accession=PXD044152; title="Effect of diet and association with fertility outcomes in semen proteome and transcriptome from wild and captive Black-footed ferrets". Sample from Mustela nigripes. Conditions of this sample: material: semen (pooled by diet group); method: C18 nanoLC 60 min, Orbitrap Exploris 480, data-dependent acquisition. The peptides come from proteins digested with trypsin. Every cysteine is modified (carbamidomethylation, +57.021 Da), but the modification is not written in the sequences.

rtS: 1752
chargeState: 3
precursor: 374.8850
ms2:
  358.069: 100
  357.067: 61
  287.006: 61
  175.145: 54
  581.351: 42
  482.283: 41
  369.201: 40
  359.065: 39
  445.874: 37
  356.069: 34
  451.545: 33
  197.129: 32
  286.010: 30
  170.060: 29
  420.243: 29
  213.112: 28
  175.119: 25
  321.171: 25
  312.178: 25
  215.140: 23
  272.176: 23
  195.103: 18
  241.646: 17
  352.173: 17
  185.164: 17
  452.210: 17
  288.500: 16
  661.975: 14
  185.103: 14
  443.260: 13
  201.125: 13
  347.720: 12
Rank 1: EIWLVIHGR (confident)
Elemental formula: C53H83N15O12; Calculated monoisotopic mass: 1121.6346 Da; Mass error: -1.2 ppm; Matched intensity: 24%; Observed mass: 1121.633 Da
Matched peaks:
175.119,y1
185.103,y3^2
215.140,a2
241.646,y4^2
347.720,y6^2
352.173,y3-NH3
369.201,y3
482.283,y4
581.351,y5